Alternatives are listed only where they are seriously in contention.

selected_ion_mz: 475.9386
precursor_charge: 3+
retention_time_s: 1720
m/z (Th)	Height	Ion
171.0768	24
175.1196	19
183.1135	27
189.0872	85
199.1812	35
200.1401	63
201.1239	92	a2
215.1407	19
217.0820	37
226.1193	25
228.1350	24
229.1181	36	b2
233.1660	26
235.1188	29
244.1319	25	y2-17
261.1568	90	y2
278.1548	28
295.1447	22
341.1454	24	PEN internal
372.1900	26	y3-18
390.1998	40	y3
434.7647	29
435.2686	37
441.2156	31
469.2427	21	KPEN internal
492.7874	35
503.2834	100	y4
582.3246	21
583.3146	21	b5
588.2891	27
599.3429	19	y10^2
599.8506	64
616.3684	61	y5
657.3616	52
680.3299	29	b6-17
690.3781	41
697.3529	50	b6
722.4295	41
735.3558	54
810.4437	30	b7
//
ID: DIKPENILLENK
Probability: 99%
PTMs: none | Chemical formula: C63H108N16O21 | Calculated monoisotopic mass: 1424.7875 Da | Mass error: +4.5 ppm | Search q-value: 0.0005

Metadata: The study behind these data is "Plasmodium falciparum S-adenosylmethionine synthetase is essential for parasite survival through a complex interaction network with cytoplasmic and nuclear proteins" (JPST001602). Sample conditions: organism: Plasmodium falciparum; strain: NF54; extract: streptavidin pull-down of biotinylated proteins; method: nanoLC-MS/MS Orbitrap Exploris 480 DDA positive mode. Protease for the digest: trypsin. Frag. method: HCD.